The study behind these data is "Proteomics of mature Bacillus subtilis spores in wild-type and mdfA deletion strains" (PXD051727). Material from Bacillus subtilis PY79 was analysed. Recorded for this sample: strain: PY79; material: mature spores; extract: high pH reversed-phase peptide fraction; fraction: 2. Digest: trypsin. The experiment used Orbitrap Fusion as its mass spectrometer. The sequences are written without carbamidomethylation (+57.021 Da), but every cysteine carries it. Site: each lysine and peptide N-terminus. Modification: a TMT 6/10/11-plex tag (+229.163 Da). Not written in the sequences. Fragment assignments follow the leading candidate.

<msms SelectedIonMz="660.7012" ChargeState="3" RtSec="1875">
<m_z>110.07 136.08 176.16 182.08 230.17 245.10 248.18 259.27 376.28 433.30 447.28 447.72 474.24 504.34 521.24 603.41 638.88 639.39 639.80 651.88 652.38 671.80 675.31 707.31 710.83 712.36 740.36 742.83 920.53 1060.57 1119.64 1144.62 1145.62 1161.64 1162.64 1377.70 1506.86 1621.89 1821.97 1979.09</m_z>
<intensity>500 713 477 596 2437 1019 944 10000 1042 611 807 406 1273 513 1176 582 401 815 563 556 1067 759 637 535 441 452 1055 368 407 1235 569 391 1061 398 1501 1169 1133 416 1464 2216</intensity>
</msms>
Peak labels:
- y(1) +K, 376.28
- y(2) +G, 433.30
- y(3) +A, 504.34
- y(4) +V, 603.41
- y(7) +TTD, 920.53
- y(10) +KND, 1506.86
- y(11) +N[Deamidated], 1621.89
- b(2) +EN[Deamidated], 474.24
- b(5) +KND, 1060.57
- b(8) +TTD, 1377.70
- intact tag, 230.17
Match: EN[Deamidated]KNDTTDVAGK
Reliability: very high
Elemental formula: C75[13C]12H145N18[15N]3O30 | Calculated monoisotopic mass: 1979.0780 Da | Intensity explained: 25% | Organism: Bacillus subtilis | Observed mass: 1979.082 Da | Stretches of unproven order: K3-D5, T6-D8